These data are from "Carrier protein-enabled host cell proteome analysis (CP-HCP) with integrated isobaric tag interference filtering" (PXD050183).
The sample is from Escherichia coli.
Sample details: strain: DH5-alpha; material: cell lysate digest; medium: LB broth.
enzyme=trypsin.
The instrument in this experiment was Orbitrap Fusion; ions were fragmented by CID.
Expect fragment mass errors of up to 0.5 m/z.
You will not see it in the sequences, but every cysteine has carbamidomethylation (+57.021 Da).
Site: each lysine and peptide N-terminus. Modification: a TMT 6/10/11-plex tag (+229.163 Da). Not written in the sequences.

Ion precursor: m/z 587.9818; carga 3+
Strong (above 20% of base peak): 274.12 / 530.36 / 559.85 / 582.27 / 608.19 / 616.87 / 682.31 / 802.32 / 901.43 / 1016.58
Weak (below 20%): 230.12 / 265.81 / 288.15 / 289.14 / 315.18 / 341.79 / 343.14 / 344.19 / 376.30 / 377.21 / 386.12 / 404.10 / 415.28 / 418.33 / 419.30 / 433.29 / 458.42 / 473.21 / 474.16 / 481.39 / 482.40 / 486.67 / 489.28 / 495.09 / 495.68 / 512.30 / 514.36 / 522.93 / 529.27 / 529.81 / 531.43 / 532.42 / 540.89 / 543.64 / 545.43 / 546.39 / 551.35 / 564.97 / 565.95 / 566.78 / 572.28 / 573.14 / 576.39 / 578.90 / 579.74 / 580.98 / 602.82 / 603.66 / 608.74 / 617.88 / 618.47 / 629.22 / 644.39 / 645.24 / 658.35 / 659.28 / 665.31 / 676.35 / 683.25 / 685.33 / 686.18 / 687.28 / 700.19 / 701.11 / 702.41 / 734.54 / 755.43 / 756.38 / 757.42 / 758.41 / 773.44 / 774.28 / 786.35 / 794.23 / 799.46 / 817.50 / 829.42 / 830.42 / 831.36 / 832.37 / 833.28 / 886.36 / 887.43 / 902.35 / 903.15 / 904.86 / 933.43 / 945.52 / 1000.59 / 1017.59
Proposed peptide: AMLHFCENPGK 0.99
Precursor mass error: +7.3 ppm | Share of listed intensity explained: 45% | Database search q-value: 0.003 | Species: Escherichia coli
Labelled peaks: 376.30 = y1; 433.29 = y2; 530.36 = y3; 644.39 = y4; 773.44 = y5; 933.43 = y6; 545.43 = b3; 682.31 = b4; 341.79 = b4^2+; 829.42 = b5; 559.85 = b7^2+; 616.87 = b8^2+; 665.31 = b9^2+; 512.30 = y3-H2O; 756.38 = y5-NH3; 415.28 = b5^2+ or y2-H2O; 582.27 = precursor-H2O^3+; 377.21 = y1 M+1; 531.43 = y3 M+1; 546.39 = b3 M+1; 645.24 = y4 M+1; 683.25 = b4 M+1; 757.42 = y5-NH3 M+1; 774.28 = y5 M+1; 830.42 = b5 M+1